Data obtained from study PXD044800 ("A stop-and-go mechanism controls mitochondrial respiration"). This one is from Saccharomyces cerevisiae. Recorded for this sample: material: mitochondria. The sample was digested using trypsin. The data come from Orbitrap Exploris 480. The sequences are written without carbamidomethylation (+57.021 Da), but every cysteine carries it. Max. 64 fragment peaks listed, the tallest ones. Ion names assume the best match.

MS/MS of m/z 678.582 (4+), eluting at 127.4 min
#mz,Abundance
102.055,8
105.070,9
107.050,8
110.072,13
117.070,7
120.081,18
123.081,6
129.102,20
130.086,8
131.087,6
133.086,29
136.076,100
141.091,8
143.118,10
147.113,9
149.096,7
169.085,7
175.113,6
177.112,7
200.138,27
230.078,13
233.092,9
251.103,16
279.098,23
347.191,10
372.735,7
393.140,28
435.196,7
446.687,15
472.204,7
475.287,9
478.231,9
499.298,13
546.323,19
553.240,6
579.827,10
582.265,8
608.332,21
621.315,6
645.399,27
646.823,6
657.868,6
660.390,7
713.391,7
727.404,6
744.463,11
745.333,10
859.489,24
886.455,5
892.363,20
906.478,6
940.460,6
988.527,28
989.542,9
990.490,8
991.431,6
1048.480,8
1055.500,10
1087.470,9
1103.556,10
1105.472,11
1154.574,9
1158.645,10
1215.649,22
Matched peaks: 147.113 y1 +K, 347.191 y3 +AE, 475.287 y4 +K, 546.323 y5 +A, 645.399 y6 +V, 744.463 y7 +V, 372.735 y7++, 859.489 y8 +D, 988.527 y9 +E, 1158.645 y11 +GI, 579.827 y11++, 1215.649 y12 +G, 608.332 y12++, 657.868 y13++ +V, 886.455 y16++ +FYM[Oxidation], 990.490 y18++ +HA, 1103.556 y20++ +PE, 279.098 b2 +YD, 393.140 b3 +N, 435.196 b7++, 1087.470 b9 +AF, 129.102 y1-H2O, 130.086 y1-NH3, 251.103 a2, 200.138 internal AK, 230.078 internal DN, 582.265 internal PEHAF, 745.333 internal PEHAFY, 102.055 immonium E, 110.072 immonium H, 120.081 immonium F, 136.076 immonium Y
Putative IDs: {"YDNIPEHAFYM[Oxidation]VGGIEDVVAKAEK": "near certain"}
Modified residues: oxidation on M11
Theoretical neutral mass: 2710.2949 Da
Share of listed intensity explained: 65%
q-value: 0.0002
Organism: Saccharomyces cerevisiae
Order not shown by the fragments: Y1-D2, P5-E6, Y10-M11, G14-I15, A22-E23